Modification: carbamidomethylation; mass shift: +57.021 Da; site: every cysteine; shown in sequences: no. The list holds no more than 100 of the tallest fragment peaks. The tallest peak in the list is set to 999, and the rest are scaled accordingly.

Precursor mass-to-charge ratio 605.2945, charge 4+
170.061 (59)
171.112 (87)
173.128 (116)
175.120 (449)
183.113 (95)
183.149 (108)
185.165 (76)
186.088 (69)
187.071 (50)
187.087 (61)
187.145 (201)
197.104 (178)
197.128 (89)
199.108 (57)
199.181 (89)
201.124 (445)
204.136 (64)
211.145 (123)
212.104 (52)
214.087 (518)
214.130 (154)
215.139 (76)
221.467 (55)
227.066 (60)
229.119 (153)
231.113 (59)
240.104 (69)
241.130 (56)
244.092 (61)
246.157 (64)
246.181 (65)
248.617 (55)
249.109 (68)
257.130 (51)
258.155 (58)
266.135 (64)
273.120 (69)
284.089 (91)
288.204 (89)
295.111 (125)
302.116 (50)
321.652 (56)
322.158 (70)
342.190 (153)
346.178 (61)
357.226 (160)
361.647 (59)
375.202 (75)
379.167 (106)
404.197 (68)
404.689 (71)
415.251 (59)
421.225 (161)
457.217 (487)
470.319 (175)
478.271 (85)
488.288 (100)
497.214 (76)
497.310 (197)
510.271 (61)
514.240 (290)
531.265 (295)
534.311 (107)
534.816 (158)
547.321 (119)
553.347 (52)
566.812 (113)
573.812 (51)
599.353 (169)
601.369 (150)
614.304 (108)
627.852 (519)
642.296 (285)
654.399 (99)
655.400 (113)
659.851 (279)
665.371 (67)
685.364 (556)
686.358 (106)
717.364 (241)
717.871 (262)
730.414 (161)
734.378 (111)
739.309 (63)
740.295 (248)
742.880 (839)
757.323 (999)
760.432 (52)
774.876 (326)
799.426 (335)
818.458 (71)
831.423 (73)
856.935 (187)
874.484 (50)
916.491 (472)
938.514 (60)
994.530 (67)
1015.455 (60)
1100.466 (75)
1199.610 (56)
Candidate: GRQDGQDLDDWLRAEEIVM(+15.99)R - very strong, 99%
PTMs: oxidation on M19
Formula: C100H160N32O36S
Theoretical neutral mass: 2417.1394 Da
Bonds covered: 15 of 19
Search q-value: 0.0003
Order not shown by the fragments: G1-R2, R13-E16
Peak assignments:
mz,ion
175.120,y1
322.158,y2
421.225,y3
534.311,y4
510.271,y8 2+
566.812,y9 2+
659.851,y10 2+
717.364,y11 2+
774.876,y12 2+
831.423,y13 2+
214.130,b2
342.190,b3
457.217,b4
514.240,b5
642.296,b6
321.652,b6 2+
757.323,b7
379.167,b7 2+
1100.466,b10
258.155,y2-CH4SO
357.226,y3-CH4SO
404.197,y3-NH3
599.353,y5-CH4SO
478.271,y8-CH4SO 2+
534.816,y9-CH4SO 2+
627.852,y10-CH4SO 2+
685.364,y11-CH4SO 2+
742.880,y12-CH4SO 2+
799.426,y13-CH4SO 2+
197.104,b2-NH3
497.214,b5-NH3
248.617,b5-H2O 2+
249.109,b5-NH3 2+
739.309,b7-H2O
740.295,b7-NH3
614.304,a6
717.871,y11 2+ 13C

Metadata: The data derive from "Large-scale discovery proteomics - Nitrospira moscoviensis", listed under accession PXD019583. Source species: Nitrospira moscoviensis. Sample conditions: strain: M-1; genome: NZ_CP011801.1; material: cells; medium: NOB mineral salts medium with nitrite; setting: membrane bioreactor, steady state; extract: membrane protein fraction (DDM solubilised). The digesting enzyme was trypsin. Recorded on Q Exactive.